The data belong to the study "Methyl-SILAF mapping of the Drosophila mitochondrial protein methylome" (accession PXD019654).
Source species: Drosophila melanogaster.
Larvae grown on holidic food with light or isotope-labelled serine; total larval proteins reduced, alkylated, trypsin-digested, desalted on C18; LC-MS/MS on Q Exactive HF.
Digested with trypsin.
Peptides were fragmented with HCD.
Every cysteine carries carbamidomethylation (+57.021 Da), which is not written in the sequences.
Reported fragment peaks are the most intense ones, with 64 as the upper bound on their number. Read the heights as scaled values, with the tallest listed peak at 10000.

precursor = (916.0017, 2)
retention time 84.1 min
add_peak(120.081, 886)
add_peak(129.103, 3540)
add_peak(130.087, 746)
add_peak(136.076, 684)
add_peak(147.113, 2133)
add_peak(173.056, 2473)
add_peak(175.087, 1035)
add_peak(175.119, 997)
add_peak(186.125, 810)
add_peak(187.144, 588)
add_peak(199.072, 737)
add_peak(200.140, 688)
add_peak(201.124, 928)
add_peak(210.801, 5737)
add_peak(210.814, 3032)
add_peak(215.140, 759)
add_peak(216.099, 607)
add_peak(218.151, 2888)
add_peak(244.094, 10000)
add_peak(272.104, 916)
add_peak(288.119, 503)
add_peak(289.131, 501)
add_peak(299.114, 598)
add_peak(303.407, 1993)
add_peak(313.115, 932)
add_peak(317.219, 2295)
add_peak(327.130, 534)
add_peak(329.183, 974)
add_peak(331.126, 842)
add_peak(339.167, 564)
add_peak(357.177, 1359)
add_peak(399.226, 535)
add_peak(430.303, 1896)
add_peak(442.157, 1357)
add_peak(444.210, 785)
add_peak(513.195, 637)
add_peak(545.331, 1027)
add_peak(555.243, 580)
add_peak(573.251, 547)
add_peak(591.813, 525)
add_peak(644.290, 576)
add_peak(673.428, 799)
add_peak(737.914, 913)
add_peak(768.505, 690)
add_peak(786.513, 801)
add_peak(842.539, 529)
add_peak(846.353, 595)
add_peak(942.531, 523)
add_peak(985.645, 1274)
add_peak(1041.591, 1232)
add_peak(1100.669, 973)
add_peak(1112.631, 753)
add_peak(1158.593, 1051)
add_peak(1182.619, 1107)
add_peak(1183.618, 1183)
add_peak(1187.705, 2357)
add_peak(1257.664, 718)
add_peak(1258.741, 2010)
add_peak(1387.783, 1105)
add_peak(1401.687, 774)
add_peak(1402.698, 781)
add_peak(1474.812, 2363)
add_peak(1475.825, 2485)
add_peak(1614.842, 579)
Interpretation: DGAISEASDAKLKDIVAK (99%)
Mods: none | Elemental formula: C78H135N21O29 | Protein: ATP synthase subunit alpha, mitochondrial (blw, P35381) | Neutral mass: 1829.989 Da | Residues whose order the peaks leave open: D1-G2, A10-K11
Peaks accounted for:
  244.094 b3
  129.103 y1-H2O
  218.151 y2
  1475.825 y14+i
  173.056 b2
  1474.812 y14
  1187.705 y11
  317.219 y3
  147.113 y1
  1258.741 y12
  430.303 y4
  357.177 b4
  985.645 y9
  1387.783 y13
  545.331 y5
  329.183 a4
  1100.669 y10
  201.124 y2-NH3
  737.914 y14²⁺
  786.513 y7
  673.428 y6
  444.210 b5
  1402.698 b14+i
  1401.687 b14
  130.087 y1-NH3
  768.505 y7-H2O
  200.140 y2-H2O
  216.099 a3
  846.353 b9
  555.243 b6-H2O
  644.290 b7
  339.167 b4-H2O
  573.251 b6
  399.226 int DIVA
  288.119 int SEA